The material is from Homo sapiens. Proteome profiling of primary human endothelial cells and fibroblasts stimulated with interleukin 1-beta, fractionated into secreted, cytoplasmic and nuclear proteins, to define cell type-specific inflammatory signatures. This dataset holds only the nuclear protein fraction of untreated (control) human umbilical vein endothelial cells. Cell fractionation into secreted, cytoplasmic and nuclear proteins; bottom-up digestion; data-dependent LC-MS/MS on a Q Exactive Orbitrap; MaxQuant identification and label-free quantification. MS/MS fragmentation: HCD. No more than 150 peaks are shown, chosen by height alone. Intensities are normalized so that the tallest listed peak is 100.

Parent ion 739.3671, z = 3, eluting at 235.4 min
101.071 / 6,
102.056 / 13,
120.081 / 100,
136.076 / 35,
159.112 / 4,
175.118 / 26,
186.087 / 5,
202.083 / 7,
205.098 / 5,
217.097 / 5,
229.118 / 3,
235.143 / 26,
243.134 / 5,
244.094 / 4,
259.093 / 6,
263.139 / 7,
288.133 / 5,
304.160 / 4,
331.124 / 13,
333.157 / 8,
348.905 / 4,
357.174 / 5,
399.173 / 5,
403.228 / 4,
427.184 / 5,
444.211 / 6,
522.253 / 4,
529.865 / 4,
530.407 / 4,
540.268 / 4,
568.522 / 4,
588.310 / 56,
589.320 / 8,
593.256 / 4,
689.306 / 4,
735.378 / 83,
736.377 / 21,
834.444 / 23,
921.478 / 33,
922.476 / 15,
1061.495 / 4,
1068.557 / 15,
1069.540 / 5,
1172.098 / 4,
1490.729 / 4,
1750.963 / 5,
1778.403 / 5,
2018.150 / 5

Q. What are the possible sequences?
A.
- YVSNELLEEAFSVFGQVER 0.99

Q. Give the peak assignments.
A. 101.07 imm Q; 102.06 imm E; 120.08 imm F; 136.08 imm Y; 175.12 y1; 186.09 internal-GQ; 202.08 internal-SN; 205.10 internal-FG; 229.12 internal-VE; 235.14 a2; 243.13 internal-EL; 244.09 internal-NE; 259.09 internal-EE; 263.14 b2; 304.16 y2; 331.12 internal-SNE; 333.16 internal-FGQ; 357.17 internal-NEL; 403.23 y3; 444.21 internal-SNEL; 588.31 y5; 593.26 b5; 689.31 b6-NH3; 735.38 y6; 736.38 y6 M+1; 834.44 y7; 921.48 y8; 922.48 y8 M+1; 1068.56 y9

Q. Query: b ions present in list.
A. b2 and b5.

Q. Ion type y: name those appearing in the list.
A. y1, y2, y3, y5, y6, y7, y8 and y9.

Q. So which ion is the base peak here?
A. m/z 120.081 is due to imm F, that is, the immonium ion of phenylalanine.